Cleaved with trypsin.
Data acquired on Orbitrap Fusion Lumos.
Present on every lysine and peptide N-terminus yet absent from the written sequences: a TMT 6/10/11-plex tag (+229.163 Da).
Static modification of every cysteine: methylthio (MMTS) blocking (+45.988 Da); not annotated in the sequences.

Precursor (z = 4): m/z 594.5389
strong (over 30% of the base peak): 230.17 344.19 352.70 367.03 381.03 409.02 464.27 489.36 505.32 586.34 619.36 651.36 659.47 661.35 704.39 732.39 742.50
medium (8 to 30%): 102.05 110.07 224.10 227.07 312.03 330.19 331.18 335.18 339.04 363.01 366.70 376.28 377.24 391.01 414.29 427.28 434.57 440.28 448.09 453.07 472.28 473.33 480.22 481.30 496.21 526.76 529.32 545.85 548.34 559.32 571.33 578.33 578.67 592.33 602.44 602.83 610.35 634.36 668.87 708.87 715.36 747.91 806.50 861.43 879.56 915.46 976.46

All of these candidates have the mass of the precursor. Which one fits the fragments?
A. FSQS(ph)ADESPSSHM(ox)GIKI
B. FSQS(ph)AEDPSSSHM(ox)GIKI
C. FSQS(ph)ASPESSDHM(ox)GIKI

It is B, FSQS(ph)AEDPSSSHM(ox)GIKI. How many b and y ions match? 11 for A, 13 for B and 8 for C.

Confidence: firm
Assignments: 489.36 is y2 | 602.44 is y3 | 659.47 is y4 | 806.50 is y5 | 472.28 is y6^2+ | 559.32 is y8^2+ | 602.83 is y9^2+ | 651.36 is y10^2+ | 434.57 is y10^3+ | 708.87 is y11^2+ | 377.24 is b1 | 464.27 is b2 | 592.33 is b3 | 742.50 is y5-CH4SO | 879.56 is y6-CH4SO | 440.28 is y6-CH4SO^2+ | 619.36 is y10-CH4SO^2+ | 661.35 is b4-H3PO4 | 732.39 is b5-H3PO4 | 861.43 is b6-H3PO4 | 976.46 is b7-H3PO4 | 496.21 is PSSSH internal | 102.05 is imm. E | 110.07 is imm. H | 230.17 is tag ion